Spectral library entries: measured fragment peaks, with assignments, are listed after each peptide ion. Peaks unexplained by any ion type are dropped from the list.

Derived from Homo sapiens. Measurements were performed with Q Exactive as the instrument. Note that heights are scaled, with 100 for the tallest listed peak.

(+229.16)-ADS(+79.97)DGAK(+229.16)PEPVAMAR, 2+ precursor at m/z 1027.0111
(112.087, 6) imm. R-NH3,
(158.093, 5) y(1)-NH3,
(175.119, 59) y(1),
(230.170, 100) whole tag,
(246.156, 8) y(2),
(268.165, 6) int. PVA,
(273.212, 19) a(1),
(301.207, 26) b(1),
(377.195, 14) y(3),
(416.234, 97) b(2),
(448.233, 8) y(4),
(485.256, 30) b(3)-H3PO4,
(486.323, 6) int. GAK(+229.16),
(600.282, 84) b(4)-H3PO4,
(627.330, 4) y(6)-NH3,
(644.354, 92) y(6),
(678.386, 7) y(11) 2+,
(698.258, 5) b(4),
(728.339, 5) b(6)-H3PO4,
(870.450, 70) y(8),
(978.024, 15) precursor-H3PO4 2+,
(1085.597, 8) b(7)-H3PO4,
(1227.704, 6) y(9),
(1311.694, 20) b(9)-H3PO4,
(1337.764, 4) y(11)-H2O,
(1355.768, 69) y(11),
(1539.823, 14) y(13)-H3PO4
Estimated confidence: 99%

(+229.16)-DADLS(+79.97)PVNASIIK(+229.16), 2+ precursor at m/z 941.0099
(201.123, 4) int. SI,
(230.170, 90) whole tag,
(345.197, 36) b(1),
(376.276, 100) y(1),
(388.240, 10) a(2),
(416.234, 13) b(2),
(489.360, 31) y(2),
(531.262, 88) b(3),
(602.444, 10) y(3),
(644.346, 12) b(4),
(689.477, 11) y(4),
(713.367, 47) b(5)-H3PO4,
(760.517, 9) y(5),
(810.419, 5) b(6)-H3PO4,
(874.557, 9) y(6),
(892.024, 12) precursor-H3PO4 2+,
(909.492, 4) b(7)-H3PO4,
(1023.528, 4) b(8)-H3PO4,
(1070.676, 16) y(8),
(1181.596, 5) b(10)-H3PO4,
(1252.783, 6) y(10)-H3PO4,
(1253.789, 8) y(10)-H3PO4 isotope
Estimated confidence: 99%